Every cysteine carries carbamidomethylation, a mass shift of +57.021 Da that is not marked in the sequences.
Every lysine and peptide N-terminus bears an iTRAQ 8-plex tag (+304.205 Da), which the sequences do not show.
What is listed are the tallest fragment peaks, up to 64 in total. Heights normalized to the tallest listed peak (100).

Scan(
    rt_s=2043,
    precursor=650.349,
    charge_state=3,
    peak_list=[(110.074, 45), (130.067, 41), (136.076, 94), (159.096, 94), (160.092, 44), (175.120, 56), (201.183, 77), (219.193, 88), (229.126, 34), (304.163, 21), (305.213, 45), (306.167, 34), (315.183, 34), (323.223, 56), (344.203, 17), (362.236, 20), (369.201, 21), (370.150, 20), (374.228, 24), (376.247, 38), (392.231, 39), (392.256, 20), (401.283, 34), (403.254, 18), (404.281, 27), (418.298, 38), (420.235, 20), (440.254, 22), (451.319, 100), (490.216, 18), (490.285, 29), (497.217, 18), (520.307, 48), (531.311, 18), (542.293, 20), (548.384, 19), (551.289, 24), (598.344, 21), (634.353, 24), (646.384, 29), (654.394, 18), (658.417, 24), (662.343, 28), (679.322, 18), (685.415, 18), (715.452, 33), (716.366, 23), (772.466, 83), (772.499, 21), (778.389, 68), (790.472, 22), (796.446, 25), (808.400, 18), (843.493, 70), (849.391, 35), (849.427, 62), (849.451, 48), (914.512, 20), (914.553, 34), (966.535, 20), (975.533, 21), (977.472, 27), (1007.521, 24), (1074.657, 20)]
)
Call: SQEEAWAAGGSGILLR 99%
Share of listed intensity explained: 25% | Bond coverage: 10 of 15 | Measured neutral mass: 1948.025 Da | Stretches of unproven order: S1-Q2, S11-I13
Peak annotations: 175.120 y1; 305.213 intact tag; 401.283 y3; 520.307 b2; 542.293 y11-NH3^2; 658.417 y6; 715.452 y7; 772.466 y8; 778.389 b4; 843.493 y9; 849.427 b5; 914.553 y10

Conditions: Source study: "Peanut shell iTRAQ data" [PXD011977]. Sample source (organism): Arachis hypogaea. Sample conditions: run type: fraction series; material: shell; extract: high-pH reversed-phase peptide fraction; itraq channels: mixed treatment conditions. For digestion, trypsin was used. Mass spectrometer: TripleTOF 5600.